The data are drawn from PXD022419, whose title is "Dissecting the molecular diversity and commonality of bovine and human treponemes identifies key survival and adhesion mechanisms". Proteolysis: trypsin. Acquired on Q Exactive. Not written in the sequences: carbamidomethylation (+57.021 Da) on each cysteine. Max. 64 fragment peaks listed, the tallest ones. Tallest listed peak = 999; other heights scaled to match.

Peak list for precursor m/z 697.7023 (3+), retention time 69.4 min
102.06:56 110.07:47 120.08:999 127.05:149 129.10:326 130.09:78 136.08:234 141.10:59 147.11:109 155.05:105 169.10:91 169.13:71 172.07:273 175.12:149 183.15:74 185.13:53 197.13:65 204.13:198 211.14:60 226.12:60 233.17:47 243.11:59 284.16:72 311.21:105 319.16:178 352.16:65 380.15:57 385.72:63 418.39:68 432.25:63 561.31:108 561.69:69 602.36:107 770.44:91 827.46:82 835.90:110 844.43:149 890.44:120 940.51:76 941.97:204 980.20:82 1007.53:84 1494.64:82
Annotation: y1 at 147.11 | y2 at 204.13 | y3 at 319.16 | y4 at 432.25 | y6 at 602.36 | y8 at 770.44 | y8 2+ at 385.72 | y9 at 827.46 | b2 at 172.07 | b3 at 243.11 | b9 at 890.44 | y1-H2O at 129.10 | y1-NH3 at 130.09 | b2-NH3 at 155.05 | internal-PA-CO at 141.10 | internal-PA at 169.10 | internal-GPA at 226.12 | internal-FGF at 352.16 | imm(F) at 120.08
Ranking:
1. GNADSKLFGFLNGPAGLIDGK (confidence 0.99)
PTMs: none; Chemical formula: C94H147N25O29; Source protein: Pyrophosphate--fructose 6-phosphate 1-phosphotransferase (pfp, A0A0B7GS32); Protein positions: 100-120; Measured neutral mass: 2090.085 Da; Order not shown by the fragments: G1-N2, D4-G9, F10-N12, P14-A15, G16-L17